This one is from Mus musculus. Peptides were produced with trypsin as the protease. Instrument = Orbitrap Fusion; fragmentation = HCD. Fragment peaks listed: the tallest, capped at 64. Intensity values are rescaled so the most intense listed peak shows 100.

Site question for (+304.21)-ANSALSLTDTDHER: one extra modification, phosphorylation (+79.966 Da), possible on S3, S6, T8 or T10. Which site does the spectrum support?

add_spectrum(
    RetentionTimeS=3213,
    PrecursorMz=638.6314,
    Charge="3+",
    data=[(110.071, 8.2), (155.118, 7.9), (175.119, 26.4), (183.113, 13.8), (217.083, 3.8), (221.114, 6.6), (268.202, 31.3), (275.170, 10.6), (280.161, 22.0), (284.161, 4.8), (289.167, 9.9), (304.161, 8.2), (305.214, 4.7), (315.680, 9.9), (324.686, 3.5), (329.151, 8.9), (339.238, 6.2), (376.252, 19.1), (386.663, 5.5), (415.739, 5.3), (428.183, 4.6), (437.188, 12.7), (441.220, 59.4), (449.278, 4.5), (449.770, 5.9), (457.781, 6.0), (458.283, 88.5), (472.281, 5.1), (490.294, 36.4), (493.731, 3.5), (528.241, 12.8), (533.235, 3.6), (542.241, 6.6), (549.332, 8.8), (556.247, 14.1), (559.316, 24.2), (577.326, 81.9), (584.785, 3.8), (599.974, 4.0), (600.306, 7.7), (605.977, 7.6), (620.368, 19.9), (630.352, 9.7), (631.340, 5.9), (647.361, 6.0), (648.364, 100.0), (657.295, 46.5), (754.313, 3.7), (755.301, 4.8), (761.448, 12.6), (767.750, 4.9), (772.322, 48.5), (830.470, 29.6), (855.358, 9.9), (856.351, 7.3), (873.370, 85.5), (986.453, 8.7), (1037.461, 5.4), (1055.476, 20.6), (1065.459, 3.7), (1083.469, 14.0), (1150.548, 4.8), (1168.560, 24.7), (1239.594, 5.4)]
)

It is on S6, making the peptide (+304.21)-ANSALS(+79.97)LTDTDHER. Compatible with y(7)(2+) at 437.188, y(7) at 873.370 and y(8) at 986.453: S6. Not compatible: T8. Fits S6, not S3: b(3) at 577.326, b(4) at 648.364 and b(5) at 761.448. Compatible with y(5) at 657.295, y(6) at 772.322 and y(7) at 873.370: S6. Not compatible: T10.

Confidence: 90%
Fragment annotation:
- 648.364: b(4)
- 873.370: y(7)
- 577.326: b(3)
- 441.220: y(3)
- 772.322: y(6)
- 657.295: y(5)
- 490.294: b(2)
- 830.470: b(6)-98
- 175.119: y(1)
- 1168.560: y(10)-98
- 559.316: b(3)-18
- 1055.476: y(9)-98
- 620.368: a(4)
- 376.252: b(1)
- 556.247: y(4)
- 528.241: y(9)-98(2+)
- 437.188: y(7)(2+)
- 761.448: b(5)
- 855.358: y(7)-18
- 630.352: b(4)-18
- 329.151: y(5)(2+)
- 549.332: a(3)
- 986.453: y(8)
- 304.161: y(2)
- 110.071: immonium H
- 605.977: precursor-98(3+)
- 856.351: y(7)-17
- 221.114: y(3)(2+)
- 631.340: b(4)-17
- 386.663: y(6)(2+)
- 1239.594: b(9)-18
- 472.281: b(2)-18
- 755.301: y(6)-17
- 305.214: whole tag
- 428.183: y(7)-18(2+)
- 217.083: internal-TD
- 584.785: y(10)-98(2+)
- 754.313: y(6)-18
- 493.731: y(8)(2+)